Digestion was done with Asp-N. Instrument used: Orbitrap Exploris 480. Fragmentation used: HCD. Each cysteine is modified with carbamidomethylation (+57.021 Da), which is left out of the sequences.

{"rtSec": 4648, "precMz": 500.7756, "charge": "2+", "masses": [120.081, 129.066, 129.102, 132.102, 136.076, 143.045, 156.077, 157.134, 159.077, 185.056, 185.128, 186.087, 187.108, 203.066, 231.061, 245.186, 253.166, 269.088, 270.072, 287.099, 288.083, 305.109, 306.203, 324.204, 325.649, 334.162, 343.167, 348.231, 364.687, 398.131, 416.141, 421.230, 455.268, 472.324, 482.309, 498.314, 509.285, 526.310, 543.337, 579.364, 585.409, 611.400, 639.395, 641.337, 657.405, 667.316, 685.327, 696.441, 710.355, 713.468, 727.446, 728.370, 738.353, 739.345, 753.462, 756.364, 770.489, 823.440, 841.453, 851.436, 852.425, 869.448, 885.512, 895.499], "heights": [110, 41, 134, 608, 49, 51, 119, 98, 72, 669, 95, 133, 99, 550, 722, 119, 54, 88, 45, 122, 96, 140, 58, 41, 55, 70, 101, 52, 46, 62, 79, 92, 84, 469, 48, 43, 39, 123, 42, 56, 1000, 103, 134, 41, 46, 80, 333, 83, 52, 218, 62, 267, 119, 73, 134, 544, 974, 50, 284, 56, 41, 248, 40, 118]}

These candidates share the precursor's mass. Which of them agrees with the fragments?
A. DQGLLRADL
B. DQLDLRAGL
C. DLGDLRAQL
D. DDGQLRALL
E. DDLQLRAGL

Candidate D. Count of matched b and y ions: 3 for A, 3 for B, 3 for C, 14 for D and 6 for E.

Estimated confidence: very strong
Peak identities: y1 132.102 | y2 245.186 | y4 472.324 | y5 585.409 | y6 713.468 | y7 770.489 | y8 885.512 | b2 231.061 | b3 288.083 | b4 416.141 | b6 685.327 | b6(2+) 343.167 | b7 756.364 | b8 869.448 | y6-NH3 696.441 | y7-NH3 753.462 | b3-H2O 270.072 | b4-H2O 398.131 | b6-H2O 667.316 | b6-H2O(2+) 334.162 | b7-H2O 738.353 | b8-H2O 851.436 | b8-NH3 852.425 | a2 203.066 | a7 728.370 | a8 841.453 | internal AL-CO 157.134 | internal AL 185.128 | internal GQ 186.087